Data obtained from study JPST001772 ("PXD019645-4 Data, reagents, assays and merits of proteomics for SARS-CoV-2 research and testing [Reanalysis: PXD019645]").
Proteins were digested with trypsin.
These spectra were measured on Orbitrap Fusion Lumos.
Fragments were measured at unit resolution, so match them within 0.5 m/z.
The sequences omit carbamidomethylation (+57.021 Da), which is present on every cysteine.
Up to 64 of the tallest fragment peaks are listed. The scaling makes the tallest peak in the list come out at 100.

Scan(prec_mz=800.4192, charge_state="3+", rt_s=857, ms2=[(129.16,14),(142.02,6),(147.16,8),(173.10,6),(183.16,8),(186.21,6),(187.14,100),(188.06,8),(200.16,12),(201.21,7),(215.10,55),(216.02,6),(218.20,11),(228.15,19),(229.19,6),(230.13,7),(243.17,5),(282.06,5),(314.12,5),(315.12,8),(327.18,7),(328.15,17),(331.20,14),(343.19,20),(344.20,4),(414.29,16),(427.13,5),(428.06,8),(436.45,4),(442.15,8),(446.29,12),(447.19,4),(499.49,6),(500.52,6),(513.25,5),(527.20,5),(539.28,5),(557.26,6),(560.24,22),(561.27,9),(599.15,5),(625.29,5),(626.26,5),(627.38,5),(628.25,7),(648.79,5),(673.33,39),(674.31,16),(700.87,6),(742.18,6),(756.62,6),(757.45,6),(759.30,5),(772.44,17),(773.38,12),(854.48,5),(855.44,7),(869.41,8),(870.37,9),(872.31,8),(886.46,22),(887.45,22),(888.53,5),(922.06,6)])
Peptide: DVLNDSENKAQVSLNVLNDLAK
Confidence in the match: 0.99
Other contenders: none close
Elemental formula: C101H171N29O38 | Explained intensity: 61% | Bond coverage: 14 of 21 | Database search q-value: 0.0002 | Order not shown by the fragments: D1-V2, S6-N8, K9-S13
Fragment ions: 147.16 (y1+ +K), 218.20 (y2+ +A), 331.20 (y3+ +L), 446.29 (y4+ +D), 560.24 (y5+ +N), 673.33 (y6+ +L), 772.44 (y7+ +V), 886.46 (y8+ +N), 922.06 (y17++), 215.10 (b2+ +DV), 328.15 (b3+ +L), 442.15 (b4+ +N), 557.26 (b5+ +D), 887.45 (b8+ +SEN), 700.87 (b13++), 129.16 (y1-H2O+), 200.16 (y2-H2O+), 539.28 (b5-H2O+), 626.26 (b6-H2O+), 870.37 (b8-NH3+), 187.14 (a2+), 447.19 (y4+ M+1), 561.27 (y5+ M+1), 674.31 (y6+ M+1), 888.53 (b8+ M+1)